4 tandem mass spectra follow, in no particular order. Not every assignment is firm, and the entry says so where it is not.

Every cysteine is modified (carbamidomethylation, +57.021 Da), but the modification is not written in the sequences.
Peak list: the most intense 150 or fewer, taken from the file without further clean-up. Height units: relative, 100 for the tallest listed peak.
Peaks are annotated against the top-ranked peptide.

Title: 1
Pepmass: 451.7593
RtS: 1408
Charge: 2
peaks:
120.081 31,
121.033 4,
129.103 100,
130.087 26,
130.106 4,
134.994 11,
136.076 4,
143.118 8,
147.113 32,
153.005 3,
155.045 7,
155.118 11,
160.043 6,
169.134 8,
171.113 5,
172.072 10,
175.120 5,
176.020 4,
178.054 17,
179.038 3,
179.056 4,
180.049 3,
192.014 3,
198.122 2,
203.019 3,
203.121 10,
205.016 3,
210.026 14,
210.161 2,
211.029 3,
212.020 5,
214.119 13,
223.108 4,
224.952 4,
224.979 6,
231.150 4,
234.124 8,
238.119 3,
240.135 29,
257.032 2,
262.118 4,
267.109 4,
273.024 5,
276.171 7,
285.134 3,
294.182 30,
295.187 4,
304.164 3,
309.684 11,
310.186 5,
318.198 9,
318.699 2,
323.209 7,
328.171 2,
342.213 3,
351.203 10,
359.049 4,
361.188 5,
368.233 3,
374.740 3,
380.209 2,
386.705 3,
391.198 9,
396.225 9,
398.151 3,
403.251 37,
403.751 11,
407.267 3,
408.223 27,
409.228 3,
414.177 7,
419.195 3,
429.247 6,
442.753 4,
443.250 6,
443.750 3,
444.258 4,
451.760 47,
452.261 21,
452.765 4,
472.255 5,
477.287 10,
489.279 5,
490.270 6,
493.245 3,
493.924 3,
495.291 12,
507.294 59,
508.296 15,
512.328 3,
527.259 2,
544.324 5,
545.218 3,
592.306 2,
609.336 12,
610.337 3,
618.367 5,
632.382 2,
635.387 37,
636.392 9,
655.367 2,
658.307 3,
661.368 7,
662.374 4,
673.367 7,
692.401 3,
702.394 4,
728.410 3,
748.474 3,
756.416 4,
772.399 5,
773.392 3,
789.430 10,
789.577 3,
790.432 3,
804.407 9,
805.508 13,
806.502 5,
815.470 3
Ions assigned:
147.113	y1
294.182	y2
408.223	y3
507.294	y4
635.387	y5
318.198	y5++
748.474	y6
374.740	y6++
403.251	y7++
155.045	b2
396.225	b4
495.291	b5
609.336	b6
129.103	y1-H2O
130.087	y1-NH3
276.171	y2-H2O
391.198	y3-NH3
490.270	y4-NH3
618.367	y5-NH3
309.684	y5-NH3++
477.287	b5-H2O
592.306	b6-NH3
240.135	a3
368.233	a4
442.753	p-H2O++
443.250	p-NH3++
451.760	p++
143.118	GI-CO internal
171.113	GI internal
214.119	VN internal
234.124	NF-CO internal
262.118	NF internal
342.213	KVN internal
361.188	VNF internal
120.081	F immonium
130.106	y1-H2O M+1
295.187	y2 M+1
310.186	y5-NH3++ M+1
318.699	y5++ M+1
403.751	y7++ M+1
409.228	y3 M+1
443.750	p-NH3++ M+1
452.261	p++ M+1
452.765	p++ M+2
508.296	y4 M+1
610.337	b6 M+1
636.392	y5 M+1
Assignment: N(-17.03)GIKVNFK
Est. probability: 0.90

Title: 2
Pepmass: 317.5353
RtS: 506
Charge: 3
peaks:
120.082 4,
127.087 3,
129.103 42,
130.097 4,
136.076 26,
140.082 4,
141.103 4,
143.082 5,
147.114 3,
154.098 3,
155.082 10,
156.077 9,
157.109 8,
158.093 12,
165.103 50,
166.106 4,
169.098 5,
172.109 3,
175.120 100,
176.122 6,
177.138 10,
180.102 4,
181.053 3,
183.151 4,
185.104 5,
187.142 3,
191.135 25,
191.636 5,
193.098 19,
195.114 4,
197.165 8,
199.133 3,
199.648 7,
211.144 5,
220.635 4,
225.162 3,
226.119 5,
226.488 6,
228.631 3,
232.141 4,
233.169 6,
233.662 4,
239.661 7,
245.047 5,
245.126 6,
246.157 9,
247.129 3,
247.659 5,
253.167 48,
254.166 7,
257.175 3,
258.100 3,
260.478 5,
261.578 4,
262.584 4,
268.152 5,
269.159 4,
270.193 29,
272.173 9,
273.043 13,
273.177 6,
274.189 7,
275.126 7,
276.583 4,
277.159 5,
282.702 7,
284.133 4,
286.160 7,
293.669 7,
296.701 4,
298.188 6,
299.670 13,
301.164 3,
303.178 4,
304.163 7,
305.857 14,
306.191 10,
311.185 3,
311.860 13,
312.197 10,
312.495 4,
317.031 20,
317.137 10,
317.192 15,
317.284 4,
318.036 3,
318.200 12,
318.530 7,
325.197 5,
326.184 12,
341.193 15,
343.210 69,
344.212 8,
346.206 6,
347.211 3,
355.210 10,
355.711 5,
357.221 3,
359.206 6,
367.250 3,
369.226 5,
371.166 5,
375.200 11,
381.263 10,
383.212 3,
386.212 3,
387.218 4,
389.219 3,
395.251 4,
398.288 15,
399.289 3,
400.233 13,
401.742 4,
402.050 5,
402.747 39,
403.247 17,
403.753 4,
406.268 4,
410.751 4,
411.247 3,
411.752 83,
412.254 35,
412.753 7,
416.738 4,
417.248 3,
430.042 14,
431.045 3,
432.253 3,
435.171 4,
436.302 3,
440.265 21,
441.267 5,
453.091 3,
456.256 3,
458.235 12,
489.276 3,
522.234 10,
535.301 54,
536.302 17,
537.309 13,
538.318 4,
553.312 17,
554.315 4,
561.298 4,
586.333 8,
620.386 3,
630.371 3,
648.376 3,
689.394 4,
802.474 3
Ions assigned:
175.120	y1
246.157	y2
343.210	y3
172.109	y3++
440.265	y4
220.635	y4++
553.312	y5
277.159	y5++
355.210	y6++
411.752	y7++
398.288	b3
199.648	b3++
157.109	y1-H2O
158.093	y1-NH3
325.197	y3-H2O
326.184	y3-NH3
225.162	b2-NH3
381.263	b3-NH3
191.135	b3-NH3++
247.659	b4-NH3++
311.860	p-NH3+++
176.122	y1 M+1
191.636	b3-NH3++ M+1
312.197	p-NH3+++ M+1
344.212	y3 M+1
355.711	y6++ M+1
399.289	b3 M+1
412.254	y7++ M+1
412.753	y7++ M+2
441.267	y4 M+1
554.315	y5 M+1
Assignment: KLRP(+15.99)PPAR
Est. probability: 0.65
Other candidates: KLRPP(+15.99)PAR, probability 0.10

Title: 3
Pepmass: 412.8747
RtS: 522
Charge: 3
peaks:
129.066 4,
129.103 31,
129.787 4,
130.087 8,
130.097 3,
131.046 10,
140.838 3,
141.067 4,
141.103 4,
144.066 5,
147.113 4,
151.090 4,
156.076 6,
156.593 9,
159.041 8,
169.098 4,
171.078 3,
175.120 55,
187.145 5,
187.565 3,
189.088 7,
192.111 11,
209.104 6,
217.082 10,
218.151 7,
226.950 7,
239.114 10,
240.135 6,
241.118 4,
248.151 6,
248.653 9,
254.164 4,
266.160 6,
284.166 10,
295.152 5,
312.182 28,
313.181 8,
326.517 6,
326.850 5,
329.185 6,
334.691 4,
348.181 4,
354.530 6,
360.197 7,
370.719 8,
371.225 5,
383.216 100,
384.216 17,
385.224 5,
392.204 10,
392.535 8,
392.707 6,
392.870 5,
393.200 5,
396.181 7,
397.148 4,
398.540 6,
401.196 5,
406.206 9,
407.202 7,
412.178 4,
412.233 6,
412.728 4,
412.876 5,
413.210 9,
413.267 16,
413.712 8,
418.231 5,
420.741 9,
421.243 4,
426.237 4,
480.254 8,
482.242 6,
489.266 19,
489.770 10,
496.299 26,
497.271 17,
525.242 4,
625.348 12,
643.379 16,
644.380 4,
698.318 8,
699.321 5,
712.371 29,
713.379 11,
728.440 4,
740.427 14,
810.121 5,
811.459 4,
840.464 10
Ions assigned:
175.120	y1
312.182	y2
156.593	y2++
383.216	y3
192.111	y3++
496.299	y4
248.653	y4++
625.348	y5
313.181	y5++
712.371	y6
840.464	y7
420.741	y7++
489.266	y8++
326.517	y8+++
360.197	y9+++
159.041	b1
397.148	b3
525.242	b4
295.152	y2-NH3
240.135	y4-NH3++
348.181	y6-NH3++
480.254	y8-H2O++
131.046	a1
407.202	p-NH3+++
412.876	p+++
189.088	SE-CO internal
209.104	AH internal
217.082	SE internal
239.114	TH internal
266.160	HK internal
326.850	y8+++ M+1
384.216	y3 M+1
385.224	y3 M+2
421.243	y7++ M+1
489.770	y8++ M+1
713.379	y6 M+1
Assignment: (+43.01)-DTHKSEIAHR
Est. probability: 0.85

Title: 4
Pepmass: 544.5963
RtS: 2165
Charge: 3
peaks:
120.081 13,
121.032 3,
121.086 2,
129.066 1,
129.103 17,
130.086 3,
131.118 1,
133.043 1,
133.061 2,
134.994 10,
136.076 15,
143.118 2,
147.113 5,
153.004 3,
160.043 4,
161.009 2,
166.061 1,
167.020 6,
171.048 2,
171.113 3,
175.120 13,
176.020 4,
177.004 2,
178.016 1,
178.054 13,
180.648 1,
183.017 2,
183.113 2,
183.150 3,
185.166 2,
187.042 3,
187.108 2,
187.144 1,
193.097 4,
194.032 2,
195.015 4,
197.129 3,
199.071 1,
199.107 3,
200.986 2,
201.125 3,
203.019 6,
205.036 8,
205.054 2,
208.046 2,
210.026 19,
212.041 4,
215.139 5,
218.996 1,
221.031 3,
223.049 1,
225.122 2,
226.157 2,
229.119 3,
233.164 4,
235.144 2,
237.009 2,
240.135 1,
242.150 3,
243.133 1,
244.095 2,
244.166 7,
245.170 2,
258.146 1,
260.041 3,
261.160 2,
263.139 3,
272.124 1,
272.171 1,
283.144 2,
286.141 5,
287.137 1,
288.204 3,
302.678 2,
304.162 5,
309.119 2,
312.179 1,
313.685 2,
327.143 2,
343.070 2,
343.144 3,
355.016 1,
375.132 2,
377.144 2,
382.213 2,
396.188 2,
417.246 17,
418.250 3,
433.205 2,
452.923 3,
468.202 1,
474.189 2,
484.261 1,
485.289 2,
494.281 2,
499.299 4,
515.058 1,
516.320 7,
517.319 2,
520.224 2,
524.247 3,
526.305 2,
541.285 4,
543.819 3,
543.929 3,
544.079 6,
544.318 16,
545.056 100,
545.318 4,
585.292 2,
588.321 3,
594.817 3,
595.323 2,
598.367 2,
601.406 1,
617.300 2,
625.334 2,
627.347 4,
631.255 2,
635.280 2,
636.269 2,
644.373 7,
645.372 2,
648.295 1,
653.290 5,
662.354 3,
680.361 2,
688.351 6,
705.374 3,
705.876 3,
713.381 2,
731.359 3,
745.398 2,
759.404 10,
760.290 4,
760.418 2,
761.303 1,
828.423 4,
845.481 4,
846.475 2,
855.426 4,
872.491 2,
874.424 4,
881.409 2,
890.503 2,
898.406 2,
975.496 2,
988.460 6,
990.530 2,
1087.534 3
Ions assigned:
175.120	y1
304.162	y2
417.246	y3
516.320	y4
644.373	y5
759.404	y6
872.491	y7
375.132	b3
631.255	b5
760.290	b6
287.137	y2-NH3
627.347	y5-NH3
313.685	y5-H2O++
187.108	a2
133.043	C(cam) immonium
418.250	y3 M+1
517.319	y4 M+1
645.372	y5 M+1
Assignment: TP(+15.99)CQQELDQVLER
Est. probability: 0.70

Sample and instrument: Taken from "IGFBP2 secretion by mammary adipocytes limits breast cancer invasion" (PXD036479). This one is from Homo sapiens. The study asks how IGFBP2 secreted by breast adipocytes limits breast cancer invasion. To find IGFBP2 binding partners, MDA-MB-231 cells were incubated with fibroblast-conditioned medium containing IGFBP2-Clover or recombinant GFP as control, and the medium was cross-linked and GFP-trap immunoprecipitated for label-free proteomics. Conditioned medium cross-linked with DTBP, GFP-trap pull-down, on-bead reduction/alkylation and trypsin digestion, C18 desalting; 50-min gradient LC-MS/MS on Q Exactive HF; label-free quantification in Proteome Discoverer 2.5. Sample conditions: material: conditioned medium; extract: GFP-trap immunoprecipitation after DTBP cross-linking. Proteins were digested with trypsin. Tandem mass spectra were obtained on Q Exactive HF by means of HCD fragmentation.